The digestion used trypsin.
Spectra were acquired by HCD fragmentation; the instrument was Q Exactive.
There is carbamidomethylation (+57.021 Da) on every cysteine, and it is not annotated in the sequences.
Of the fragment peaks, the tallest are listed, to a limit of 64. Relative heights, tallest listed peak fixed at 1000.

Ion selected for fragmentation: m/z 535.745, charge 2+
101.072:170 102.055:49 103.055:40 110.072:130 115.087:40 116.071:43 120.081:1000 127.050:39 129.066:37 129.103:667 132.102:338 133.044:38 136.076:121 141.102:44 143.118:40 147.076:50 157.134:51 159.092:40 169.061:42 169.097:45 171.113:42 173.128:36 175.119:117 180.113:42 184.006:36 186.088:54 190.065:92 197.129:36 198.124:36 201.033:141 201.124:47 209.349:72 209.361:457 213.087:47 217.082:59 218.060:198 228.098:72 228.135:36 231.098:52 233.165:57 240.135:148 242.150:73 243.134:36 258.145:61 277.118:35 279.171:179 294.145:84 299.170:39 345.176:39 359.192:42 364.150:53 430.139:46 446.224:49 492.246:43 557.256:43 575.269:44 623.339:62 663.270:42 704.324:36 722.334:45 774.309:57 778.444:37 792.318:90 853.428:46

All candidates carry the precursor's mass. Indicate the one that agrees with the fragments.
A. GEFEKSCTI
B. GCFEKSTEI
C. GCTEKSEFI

Selected: C, GCTEKSEFI. Matching b and y ions: 1 for A, 3 for B and 7 for C.

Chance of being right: 0.98
Matched peaks:
imm E	102.055
imm F	120.081
y1	132.102
imm C(cam)	133.044
a2	190.065
b2	218.060
y2	279.171
int. EKS	345.176
int. TEK	359.192
int. SEF	364.150
b4-H2O	430.139
int. TEKS	446.224
int. KSEF	492.246
y5	623.339
b6	663.270
b7-H2O	774.309
b7	792.318
y7	853.428